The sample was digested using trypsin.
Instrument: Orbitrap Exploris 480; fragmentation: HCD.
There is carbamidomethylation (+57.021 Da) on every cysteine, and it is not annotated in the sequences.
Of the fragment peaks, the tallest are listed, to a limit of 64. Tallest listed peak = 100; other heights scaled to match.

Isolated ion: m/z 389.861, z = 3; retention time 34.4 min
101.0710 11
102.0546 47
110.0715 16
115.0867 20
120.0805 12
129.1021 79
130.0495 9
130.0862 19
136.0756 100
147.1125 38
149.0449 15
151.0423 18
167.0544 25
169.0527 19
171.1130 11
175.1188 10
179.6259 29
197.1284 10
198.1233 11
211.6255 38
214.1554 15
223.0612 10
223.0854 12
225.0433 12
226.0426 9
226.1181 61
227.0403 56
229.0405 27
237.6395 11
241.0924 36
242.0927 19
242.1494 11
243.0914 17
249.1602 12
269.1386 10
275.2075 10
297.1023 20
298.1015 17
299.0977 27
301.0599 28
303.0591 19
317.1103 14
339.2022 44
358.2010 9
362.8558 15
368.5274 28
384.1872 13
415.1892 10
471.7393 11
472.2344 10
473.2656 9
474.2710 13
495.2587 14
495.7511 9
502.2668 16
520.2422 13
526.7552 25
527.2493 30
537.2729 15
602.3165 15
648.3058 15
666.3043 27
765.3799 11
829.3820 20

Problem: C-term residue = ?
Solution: Lysine, K.

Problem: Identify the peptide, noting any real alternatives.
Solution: PQLYEDM(ox)KK
ID confidence: confident

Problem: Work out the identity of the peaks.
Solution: 147.1125 is y1; 275.2075 is y2; 211.6255 is y3++; 537.2729 is y4; 269.1386 is y4++; 666.3043 is y5; 829.3820 is y6; 415.1892 is y6++; 471.7393 is y7++; 226.1181 is b2; 339.2022 is b3; 502.2668 is b4; 129.1021 is y1-H2O; 130.0862 is y1-NH3; 179.6259 is y3-CH4SO++; 520.2422 is y4-NH3; 602.3165 is y5-CH4SO; 648.3058 is y5-H2O; 765.3799 is y6-CH4SO; 526.7552 is y8-H2O++; 527.2493 is y8-NH3++; 198.1233 is a2; 474.2710 is a4; 368.5274 is precursor-CH4SO+++; 384.1872 is precursor-NH3+++; 101.0710 is Imm-Q; 102.0546 is Imm-E; 136.0756 is Imm-Y

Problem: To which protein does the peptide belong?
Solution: Vitamin B12-dependent ribonucleotide reductase (HMPREF2531_05119, A0A139KNQ9, Bacteroides intestinalis), residues 468 to 476 (shared; other genes: 3).

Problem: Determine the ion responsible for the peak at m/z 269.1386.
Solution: The annotation at m/z 269.1386 is y4++, which stands for the last 4 residues (DMKK), charge 2+.

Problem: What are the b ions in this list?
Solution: b2, b3 and b4.